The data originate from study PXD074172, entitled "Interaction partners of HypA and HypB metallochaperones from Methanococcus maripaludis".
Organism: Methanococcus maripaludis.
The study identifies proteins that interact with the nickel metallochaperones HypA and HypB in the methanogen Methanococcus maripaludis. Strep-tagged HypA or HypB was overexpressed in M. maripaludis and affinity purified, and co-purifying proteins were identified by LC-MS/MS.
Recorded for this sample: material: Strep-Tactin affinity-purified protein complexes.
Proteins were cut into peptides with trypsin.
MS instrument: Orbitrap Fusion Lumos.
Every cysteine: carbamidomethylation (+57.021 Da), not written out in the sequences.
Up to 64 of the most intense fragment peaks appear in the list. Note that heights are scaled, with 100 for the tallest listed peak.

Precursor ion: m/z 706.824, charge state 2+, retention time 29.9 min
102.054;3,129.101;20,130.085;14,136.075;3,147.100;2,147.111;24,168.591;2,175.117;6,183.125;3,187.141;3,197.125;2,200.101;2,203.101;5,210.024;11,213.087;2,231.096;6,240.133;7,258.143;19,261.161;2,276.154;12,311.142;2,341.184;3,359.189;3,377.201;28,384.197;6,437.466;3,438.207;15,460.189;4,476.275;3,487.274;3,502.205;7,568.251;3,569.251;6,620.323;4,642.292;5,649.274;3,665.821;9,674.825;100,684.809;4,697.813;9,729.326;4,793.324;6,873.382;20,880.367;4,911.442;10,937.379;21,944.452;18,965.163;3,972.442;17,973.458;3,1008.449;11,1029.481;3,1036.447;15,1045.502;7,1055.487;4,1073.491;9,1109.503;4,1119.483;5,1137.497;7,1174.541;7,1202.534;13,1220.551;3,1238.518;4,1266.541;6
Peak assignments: 102.054: imm. E; 129.101: y1-H2O; 130.085: y1-NH3; 147.111: y1; 183.125: b1; 258.143: y2-H2O; 276.154: y2; 359.189: a3; 377.201: y3; 438.207: b4-CH4SO; 460.189: b9-H2O++; 476.275: y4; 502.205: b4; 569.251: b11++; 620.323: y6; 642.292: b6-CH4SO; 649.274: b5; 674.825: precursor-CH4SO++; 697.813: precursor-H2O++; 729.326: b7-CH4SO; 793.324: b7; 873.382: b9-CH4SO; 880.367: b8; 911.442: y9; 937.379: b9; 972.442: b10-CH4SO; 1008.449: y10-H2O; 1036.447: b10; 1073.491: b11-CH4SO; 1109.503: a11; 1119.483: b11-H2O; 1137.497: b11; 1202.534: b12-CH4SO; 1266.541: b12
Peptide matches:
#1 (+26.02)-RGM(+15.99)DFGSSGVTEK (moderate)